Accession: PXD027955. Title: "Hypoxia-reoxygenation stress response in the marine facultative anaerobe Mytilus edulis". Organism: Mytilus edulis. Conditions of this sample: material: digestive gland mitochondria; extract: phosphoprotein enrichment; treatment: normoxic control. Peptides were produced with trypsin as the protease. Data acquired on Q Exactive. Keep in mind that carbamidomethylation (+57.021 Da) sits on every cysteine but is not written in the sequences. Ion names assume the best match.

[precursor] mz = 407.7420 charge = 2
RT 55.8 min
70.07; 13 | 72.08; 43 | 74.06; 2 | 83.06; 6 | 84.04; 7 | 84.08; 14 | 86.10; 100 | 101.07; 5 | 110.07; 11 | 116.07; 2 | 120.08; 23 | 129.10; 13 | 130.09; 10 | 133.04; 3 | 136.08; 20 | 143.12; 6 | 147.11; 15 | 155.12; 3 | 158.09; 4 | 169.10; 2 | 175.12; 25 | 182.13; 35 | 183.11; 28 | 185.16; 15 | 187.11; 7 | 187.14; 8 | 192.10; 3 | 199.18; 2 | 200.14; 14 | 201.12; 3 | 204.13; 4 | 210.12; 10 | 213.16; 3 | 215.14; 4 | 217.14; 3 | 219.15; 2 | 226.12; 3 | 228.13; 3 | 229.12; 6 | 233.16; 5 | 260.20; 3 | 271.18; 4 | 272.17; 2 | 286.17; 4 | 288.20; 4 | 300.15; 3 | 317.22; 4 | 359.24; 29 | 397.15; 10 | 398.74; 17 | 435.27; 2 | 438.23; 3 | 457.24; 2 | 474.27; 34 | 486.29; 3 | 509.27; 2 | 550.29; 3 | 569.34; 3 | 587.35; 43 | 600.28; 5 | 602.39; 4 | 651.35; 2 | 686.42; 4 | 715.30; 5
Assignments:
72.08 immonium V
84.04 immonium Q-NH3
86.10 immonium L/I
101.07 a1
158.09 y1-NH3
175.12 y1
185.16 int VL-CO
200.14 a2
201.12 int LD-CO
210.12 b2-H2O
213.16 int VL
228.13 b2
229.12 int LD
271.18 y2-NH3
288.20 y2
300.15 int LDA
359.24 y3
398.74 p-H2O++
438.23 b4-H2O
457.24 y4-NH3
474.27 y4
509.27 b5-H2O
569.34 y5-H2O
587.35 y5
686.42 y6
First choice: QVLDAIR, probability 99%
Modified residues: none; Formula: C35H63N11O11; Theoretical neutral mass: 813.4709 Da; Intensity explained: 57%; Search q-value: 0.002; From protein: Large ribosomal subunit protein eL6 (MEDL_9255, A0A8S3QFA8); Species: Mytilus edulis; Observed mass: 813.469 Da; Stretches of unproven order: none